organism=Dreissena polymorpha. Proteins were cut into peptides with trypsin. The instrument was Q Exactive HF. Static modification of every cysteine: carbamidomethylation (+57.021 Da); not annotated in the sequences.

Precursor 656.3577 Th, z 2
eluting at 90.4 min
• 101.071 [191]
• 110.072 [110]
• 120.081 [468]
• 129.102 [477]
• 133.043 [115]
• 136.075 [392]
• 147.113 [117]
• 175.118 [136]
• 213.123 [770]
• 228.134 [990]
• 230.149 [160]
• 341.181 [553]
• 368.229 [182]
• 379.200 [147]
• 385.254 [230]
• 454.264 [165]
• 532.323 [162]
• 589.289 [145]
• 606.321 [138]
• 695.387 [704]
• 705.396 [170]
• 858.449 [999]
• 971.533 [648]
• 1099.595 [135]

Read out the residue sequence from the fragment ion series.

Precursor record: m/z 656.3577 | charge 2+ | neutral mass 1310.701 Da.

Here is the y series, read from the C-terminus and starting from water plus a proton (19.018):
y1 175.118: +156.100 = R
y3 385.254: +210.136 = a gap that could be L/I + P
y4 532.323: +147.069 = F
y5 695.387: +163.064 = Y
y6 858.449: +163.062 = Y
y7 971.533: +113.084 = L/I
y8 1099.595: +128.062 = Q
Gap between the last y ion and the whole peptide (MH+): 212.11 = unidentified residues

The b ions, taken from the N-terminus, build up from a proton (1.007):
b(n) 213.123: +212.116 = unidentified residues
b(n) 341.181: +128.058 = Q
b(n) 454.264: +113.083 = L/I

Partial sequence: [212.116]QLYYF[210.136]R. L stands for leucine or isoleucine, which have the same mass.

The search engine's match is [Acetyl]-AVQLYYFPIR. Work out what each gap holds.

[Acetyl]-AV accounts for the 212.116 gap (calc. 212.116).
PI accounts for the 210.136 gap (calc. 210.137).
Its calculated mass is 1310.702 Da, and the precursor gives 1310.701.

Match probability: 0.99
Peak assignments: 101.071 is imm Q, 120.081 is imm F, 136.075 is imm Y, 175.118 is y1, 213.123 is b2, 228.134 is internal VQ, 341.181 is b3, 368.229 is y3-NH3, 385.254 is y3, 454.264 is b4, 532.323 is y4, 695.387 is y5, 858.449 is y6, 971.533 is y7, 1099.595 is y8